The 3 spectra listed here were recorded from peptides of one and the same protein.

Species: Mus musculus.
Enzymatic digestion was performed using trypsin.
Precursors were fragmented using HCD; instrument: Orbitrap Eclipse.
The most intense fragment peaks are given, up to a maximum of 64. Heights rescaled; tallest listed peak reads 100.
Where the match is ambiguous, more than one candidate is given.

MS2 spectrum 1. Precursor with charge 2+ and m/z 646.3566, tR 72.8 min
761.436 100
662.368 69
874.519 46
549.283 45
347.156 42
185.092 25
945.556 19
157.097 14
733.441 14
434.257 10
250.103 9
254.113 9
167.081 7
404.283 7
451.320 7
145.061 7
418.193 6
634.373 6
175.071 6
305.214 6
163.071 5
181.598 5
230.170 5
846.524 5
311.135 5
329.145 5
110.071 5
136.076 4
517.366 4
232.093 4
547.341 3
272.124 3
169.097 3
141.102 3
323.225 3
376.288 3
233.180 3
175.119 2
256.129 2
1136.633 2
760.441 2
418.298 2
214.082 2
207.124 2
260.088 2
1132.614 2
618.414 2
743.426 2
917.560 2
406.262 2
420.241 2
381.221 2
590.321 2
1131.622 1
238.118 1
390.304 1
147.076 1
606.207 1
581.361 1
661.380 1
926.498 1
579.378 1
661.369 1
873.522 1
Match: [+304.2071]-EDLVLAPSSG (near certain, 99%)
Marked peaks: y2 163.071, y3 250.103, y4 347.156, y5 418.193, y8 743.426, b1 434.257, b2 549.283, b3 662.368, b4 761.436, b5 874.519, b6 945.556, y2-H2O 145.061, y3-H2O 232.093, y4-H2O 329.145, a1 406.262, a3 634.373, a4 733.441, a5 846.524, a6 917.560, AP-CO internal 141.102, SS-CO internal 147.076, PS-CO internal 157.097, PS-H2O internal 167.081, AP internal 169.097, SS internal 175.071, PS internal 185.092, APS-H2O internal 238.118, PSS-H2O internal 254.113, APS internal 256.129, PSS internal 272.124, intact tag 305.214

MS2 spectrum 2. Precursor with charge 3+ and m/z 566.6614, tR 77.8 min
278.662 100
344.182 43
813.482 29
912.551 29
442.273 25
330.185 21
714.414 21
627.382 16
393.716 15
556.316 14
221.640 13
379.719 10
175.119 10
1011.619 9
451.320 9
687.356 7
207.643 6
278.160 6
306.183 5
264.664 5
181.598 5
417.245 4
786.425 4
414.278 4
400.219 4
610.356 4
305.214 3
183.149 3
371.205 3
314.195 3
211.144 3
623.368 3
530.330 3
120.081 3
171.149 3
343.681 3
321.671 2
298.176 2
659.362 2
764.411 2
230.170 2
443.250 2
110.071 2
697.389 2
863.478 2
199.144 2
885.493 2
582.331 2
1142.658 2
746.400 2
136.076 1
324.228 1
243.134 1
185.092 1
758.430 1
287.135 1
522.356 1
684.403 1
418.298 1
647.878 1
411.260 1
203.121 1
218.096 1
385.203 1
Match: [+304.2071]-HNMVVVSPILER (near certain, 99%)
Marked peaks: y1 175.119, y3 417.245, y4 530.330, y5 627.382, y5 2+ 314.195, y6 714.414, y7 813.482, y8 912.551, y9 1011.619, y10 1142.658, b1 442.273, b1 2+ 221.640, b2 556.316, b2 2+ 278.662, b3 687.356, b3 2+ 344.182, b4 786.425, b4 2+ 393.716, b5 885.493, b5 2+ 443.250, y2-NH3 287.135, y3-NH3 400.219, y5-NH3 610.356, y6-NH3 697.389, b4-NH3 2+ 385.203, a1 414.278, a3 659.362, a4 758.430, VV-CO internal 171.149, PI-CO internal 183.149, SP internal 185.092, VV internal 199.144, PI internal 211.144, LE internal 243.134, SPI internal 298.176, PIL internal 324.228, MVV internal 330.185, SPIL internal 411.260, Imm-H 110.071, intact tag 305.214

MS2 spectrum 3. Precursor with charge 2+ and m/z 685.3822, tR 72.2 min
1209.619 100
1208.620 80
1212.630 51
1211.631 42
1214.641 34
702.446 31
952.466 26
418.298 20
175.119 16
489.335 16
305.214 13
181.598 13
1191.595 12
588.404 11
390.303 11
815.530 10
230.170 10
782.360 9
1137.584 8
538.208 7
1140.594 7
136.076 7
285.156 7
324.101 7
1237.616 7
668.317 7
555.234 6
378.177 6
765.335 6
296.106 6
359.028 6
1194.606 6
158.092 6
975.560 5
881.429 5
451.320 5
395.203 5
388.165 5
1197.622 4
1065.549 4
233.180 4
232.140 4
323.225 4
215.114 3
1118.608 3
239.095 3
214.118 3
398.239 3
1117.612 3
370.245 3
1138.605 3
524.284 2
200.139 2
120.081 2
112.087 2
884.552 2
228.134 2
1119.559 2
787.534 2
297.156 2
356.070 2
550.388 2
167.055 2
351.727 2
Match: [+304.2071]-IAVNIC[+57.0215]YGR (near certain, 99%)
Marked peaks: y1 175.119, y2 232.140, y3 395.203, y4 555.234, y5 668.317, y6 782.360, y7 881.429, y8 952.466, b1 418.298, b2 489.335, b3 588.404, b4 702.446, b5 815.530, b6 975.560, y1-NH3 158.092, y2-NH3 215.114, y3-NH3 378.177, y4-NH3 538.208, y6-NH3 765.335, a1 390.303, a5 787.534, AVN internal 285.156, NIC[+57.0215] internal 388.165, AVNI internal 398.239, Imm-R-NH3 112.087, Imm-Y 136.076, intact tag 305.214

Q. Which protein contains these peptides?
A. Beta-ureidopropionase (Upb1, Q8VC97).

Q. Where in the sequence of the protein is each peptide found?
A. HNMVVVSPILER (158-169), IAVNICYGR (228-236), EDLVLAPSSG (384-393).

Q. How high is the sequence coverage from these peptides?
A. The protein has 393 residues and they cover 31 of them (8%).